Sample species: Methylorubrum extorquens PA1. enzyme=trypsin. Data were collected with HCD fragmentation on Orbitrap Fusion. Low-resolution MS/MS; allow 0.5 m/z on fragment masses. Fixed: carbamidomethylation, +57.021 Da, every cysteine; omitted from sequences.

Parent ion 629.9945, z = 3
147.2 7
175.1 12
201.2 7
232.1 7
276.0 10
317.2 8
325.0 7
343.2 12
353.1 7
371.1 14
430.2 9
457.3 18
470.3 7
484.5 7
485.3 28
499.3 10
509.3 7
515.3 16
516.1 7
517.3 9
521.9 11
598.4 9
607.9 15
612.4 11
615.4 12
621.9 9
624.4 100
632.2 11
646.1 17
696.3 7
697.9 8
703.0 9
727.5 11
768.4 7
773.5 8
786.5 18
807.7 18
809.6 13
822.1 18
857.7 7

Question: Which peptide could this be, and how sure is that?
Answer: NRVEREETFELPAAAR (99%)

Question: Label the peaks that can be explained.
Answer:
mz,ion
175.1,y1
317.2,y3
485.3,y5
598.4,y6
727.5,y7
809.6,y14^2
499.3,b4
457.3,b7^2
646.1,b10^2
786.5,b13^2
822.1,b14^2
857.7,b15^2
624.4,prec-H2O^3

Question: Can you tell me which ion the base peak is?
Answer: The m/z 624.4 peak is prec-H2O^3, meaning the whole peptide after loss of water.

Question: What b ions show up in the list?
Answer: b4, b7, b10, b13, b14 and b15.

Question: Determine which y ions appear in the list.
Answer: y1, y3, y5, y6, y7 and y14.